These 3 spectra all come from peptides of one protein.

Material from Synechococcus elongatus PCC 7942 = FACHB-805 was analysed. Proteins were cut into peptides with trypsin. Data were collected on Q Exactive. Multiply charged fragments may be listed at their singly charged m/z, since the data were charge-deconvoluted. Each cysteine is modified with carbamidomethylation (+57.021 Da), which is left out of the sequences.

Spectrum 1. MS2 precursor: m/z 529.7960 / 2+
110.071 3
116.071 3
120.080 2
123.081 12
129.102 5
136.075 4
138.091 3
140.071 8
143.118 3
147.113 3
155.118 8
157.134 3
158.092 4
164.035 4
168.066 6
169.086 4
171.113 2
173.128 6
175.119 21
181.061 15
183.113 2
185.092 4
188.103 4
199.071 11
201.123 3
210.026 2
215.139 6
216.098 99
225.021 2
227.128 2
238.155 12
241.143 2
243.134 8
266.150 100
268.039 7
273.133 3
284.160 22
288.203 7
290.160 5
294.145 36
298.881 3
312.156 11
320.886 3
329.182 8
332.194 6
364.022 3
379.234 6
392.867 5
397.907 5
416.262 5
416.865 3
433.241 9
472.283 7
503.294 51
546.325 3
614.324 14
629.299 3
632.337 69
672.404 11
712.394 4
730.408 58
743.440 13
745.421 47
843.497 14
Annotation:
147.113: y1 +K
332.194: y3 +GQ
433.241: y4 +T
546.325: y5 +L
730.408: y7 +PS
843.497: y8 +L
216.098: b2 +SQ
329.182: b3 +L
129.102: y1-H2O
712.394: y7-H2O
199.071: b2-NH3
312.156: b3-NH3
188.103: a2
ID: SQLPSLTGQK
Estimated confidence: 99%

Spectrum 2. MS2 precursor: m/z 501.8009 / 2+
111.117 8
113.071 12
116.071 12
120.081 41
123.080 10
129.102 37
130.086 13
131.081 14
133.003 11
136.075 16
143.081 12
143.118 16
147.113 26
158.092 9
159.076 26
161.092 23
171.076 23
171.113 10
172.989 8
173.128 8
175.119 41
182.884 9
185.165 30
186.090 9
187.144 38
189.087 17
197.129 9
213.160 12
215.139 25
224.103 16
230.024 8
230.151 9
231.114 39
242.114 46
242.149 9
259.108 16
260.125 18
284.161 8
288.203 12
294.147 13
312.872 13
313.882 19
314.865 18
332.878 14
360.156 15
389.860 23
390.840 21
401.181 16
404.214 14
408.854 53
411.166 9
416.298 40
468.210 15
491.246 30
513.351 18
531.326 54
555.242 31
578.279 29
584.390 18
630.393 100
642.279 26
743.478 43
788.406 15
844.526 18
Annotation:
175.119: y1 +R
288.203: y2 +L
416.298: y3 +K
531.326: y4 +D
630.393: y5 +V
743.478: y6 +L
844.526: y7 +T
159.076: b2 +AS
260.125: b3 +T
158.092: y1-NH3
242.114: b3-H2O
131.081: a2
ID: ASTLVDKLR
Estimated confidence: 99%

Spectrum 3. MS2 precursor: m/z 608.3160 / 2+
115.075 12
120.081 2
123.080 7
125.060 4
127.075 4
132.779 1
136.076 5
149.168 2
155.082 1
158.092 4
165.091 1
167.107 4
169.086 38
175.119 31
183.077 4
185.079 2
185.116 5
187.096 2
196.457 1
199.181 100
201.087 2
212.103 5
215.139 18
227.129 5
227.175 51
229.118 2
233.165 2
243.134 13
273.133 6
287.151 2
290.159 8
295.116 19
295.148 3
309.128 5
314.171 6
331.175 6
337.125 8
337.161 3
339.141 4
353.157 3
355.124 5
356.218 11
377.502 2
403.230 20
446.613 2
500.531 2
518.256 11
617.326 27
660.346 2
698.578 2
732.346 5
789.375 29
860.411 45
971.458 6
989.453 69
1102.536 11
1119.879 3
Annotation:
175.119: y1 +R
403.230: y3 +LD
518.256: y4 +D
617.326: y5 +V
732.346: y6 +D
789.375: y7 +G
860.411: y8 +A
989.453: y9 +E
1102.536: y10 +L
227.175: b2 +IL
356.218: b3 +E
158.092: y1-NH3
199.181: a2
183.077: int EA-H2O
201.087: int EA
215.139: int LE-CO
229.118: int DL
243.134: int LE
314.171: int LEA
ID: ILEAGDVDLDR
Estimated confidence: 99%

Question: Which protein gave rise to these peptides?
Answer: phosphoglucomutase (alpha-D-glucose-1,6-bisphosphate-dependent) (Synpcc7942_0156, Q31RY1).

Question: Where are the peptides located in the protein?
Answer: ILEAGDVDLDR (155-165), ASTLVDKLR (425-433), SQLPSLTGQK (434-443).

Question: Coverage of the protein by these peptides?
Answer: Coverage by residue: 30 of 543 (6%).